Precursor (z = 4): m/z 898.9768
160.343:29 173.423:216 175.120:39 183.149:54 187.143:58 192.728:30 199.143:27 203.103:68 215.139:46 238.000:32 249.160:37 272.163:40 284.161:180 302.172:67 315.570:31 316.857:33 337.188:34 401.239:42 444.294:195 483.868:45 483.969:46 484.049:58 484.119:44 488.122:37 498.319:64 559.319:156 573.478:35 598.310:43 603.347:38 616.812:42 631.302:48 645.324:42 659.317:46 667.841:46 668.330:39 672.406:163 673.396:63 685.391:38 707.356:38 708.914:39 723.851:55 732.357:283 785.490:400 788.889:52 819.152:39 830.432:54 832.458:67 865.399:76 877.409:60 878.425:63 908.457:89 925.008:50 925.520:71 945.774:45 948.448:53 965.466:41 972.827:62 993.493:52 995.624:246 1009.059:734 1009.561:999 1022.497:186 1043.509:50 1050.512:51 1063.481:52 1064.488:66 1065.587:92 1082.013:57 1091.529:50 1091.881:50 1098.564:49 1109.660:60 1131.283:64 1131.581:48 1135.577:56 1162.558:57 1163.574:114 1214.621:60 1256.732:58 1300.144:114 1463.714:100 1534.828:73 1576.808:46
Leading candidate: TTVVDAKDYGLGNEIPASVKDYFNPILLDGVLR
Conf.: secure, 99%
Other contenders: none close
PTMs: none | Chemical formula: C163H258N40O51 | Calculated monoisotopic mass: 3591.8825 Da | Share of listed intensity explained: 61% | Cleavages seen: 20 of 32 | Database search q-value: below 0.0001 | From protein: SIS domain protein (CLOSTASPAR_04117, C0D4C3) | Location: 265-297 | Order not fixed by the main ion series: D5-D8, G12-N13, P16-A17, S18-K20, D21-Y22, P25-I26, G30-L32
Assigned peaks: 175.120 (y1); 199.143 (internal VV); 203.103 (b2); 284.161 (b3-H2O); 302.172 (b3); 401.239 (b4); 444.294 (y4); 498.319 (y9++); 559.319 (y5); 659.317 (b13-NH3++); 667.841 (b13++); 672.406 (y6); 723.851 (b14-NH3++); 732.357 (b14++); 785.490 (y7); 788.889 (b15++); 830.432 (b8); 925.008 (y16++); 993.493 (b9); 995.624 (y9); 1009.059 (y18++); 1009.561 (y18++ iso1); 1050.512 (b10); 1065.587 (y19++); 1109.660 (y10); 1163.574 (b11); 1256.732 (y11); 1463.714 (b14); 1534.828 (y13); 1576.808 (b15)

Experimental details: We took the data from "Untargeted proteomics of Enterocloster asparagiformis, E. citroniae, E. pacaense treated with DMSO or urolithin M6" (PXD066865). Anaerobic cultures treated 4 h with 50 µM urolithin M6 or DMSO; cells pelleted, PBS-washed, sonicated in Tris/NaCl lysis buffer with protease inhibitors; soluble proteins analysed by untargeted LC-MS/MS on an Orbitrap Fusion. Experimental condition: material: cell lysate; treatment: vehicle (DMSO); time: 4 h. Protein digestion was performed with trypsin. Data were collected on Orbitrap Fusion.